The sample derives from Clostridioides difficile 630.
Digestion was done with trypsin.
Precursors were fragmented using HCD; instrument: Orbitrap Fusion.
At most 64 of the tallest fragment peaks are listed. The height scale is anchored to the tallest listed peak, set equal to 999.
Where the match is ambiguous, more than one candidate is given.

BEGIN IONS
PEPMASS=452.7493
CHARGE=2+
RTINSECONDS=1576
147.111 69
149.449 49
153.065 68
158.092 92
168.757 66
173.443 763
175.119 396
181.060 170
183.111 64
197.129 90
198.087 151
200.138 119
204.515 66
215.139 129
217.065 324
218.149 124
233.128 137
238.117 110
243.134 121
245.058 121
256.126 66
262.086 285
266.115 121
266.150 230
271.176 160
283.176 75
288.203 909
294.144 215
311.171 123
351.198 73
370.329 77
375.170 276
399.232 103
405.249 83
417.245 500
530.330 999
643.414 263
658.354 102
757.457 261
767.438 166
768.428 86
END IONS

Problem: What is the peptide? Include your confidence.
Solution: M[+15.9949]NIIEIR (0.99)

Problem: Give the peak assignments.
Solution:
158.092: y1-NH3
175.119: y1
198.087: b2-CH4SO
215.139: int IE-CO
243.134: int IE
245.058: b2-NH3
262.086: b2
271.176: y2-NH3
288.203: y2
311.171: b3-CH4SO
375.170: b3
399.232: y3-H2O
417.245: y3
530.330: y4
643.414: y5
757.457: y6

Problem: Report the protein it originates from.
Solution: DUF2268 domain-containing protein (CD630_36170, Q181L7), residues 4 to 10.